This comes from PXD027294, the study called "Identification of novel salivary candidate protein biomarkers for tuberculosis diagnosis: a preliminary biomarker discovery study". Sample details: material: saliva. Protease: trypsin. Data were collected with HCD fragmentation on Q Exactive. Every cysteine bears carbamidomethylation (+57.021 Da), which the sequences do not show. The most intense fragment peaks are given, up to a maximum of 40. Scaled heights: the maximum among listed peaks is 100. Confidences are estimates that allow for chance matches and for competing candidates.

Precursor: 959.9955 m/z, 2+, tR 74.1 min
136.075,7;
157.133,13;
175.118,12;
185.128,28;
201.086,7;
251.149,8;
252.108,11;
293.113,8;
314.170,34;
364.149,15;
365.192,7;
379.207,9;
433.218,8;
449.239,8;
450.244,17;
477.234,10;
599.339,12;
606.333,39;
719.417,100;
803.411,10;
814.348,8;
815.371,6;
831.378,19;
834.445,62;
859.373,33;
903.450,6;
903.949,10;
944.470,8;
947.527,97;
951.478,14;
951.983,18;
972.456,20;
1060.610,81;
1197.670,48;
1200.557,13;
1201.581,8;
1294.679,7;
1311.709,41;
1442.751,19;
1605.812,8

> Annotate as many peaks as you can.
136.075: immonium Y
157.133: a2
175.118: y1
185.128: b2
201.086: internal-AE
251.149: internal-HL
252.108: internal-NH
293.113: internal-EY
314.170: b3
364.149: internal-AEY
365.192: internal-NHL
379.207: y3
433.218: y4-NH3
449.239: a4
450.244: y4
477.234: b4
599.339: y11²⁺
606.333: y6
719.417: y7
803.411: y14²⁺
831.378: a7
834.445: y8
859.373: b7
903.450: y16²⁺
903.949: y16²⁺ M+1
947.527: y9
951.478: precursor-NH3²⁺
951.983: precursor-NH3²⁺ M+1
972.456: b8
1060.610: y10
1197.670: y11
1200.557: b10
1294.679: y12-NH3
1311.709: y12
1442.751: y13
1605.812: y14

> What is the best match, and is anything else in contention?
IAEYMNHLIDIGVAGFR
Confidence in the match: 99%
Next best: -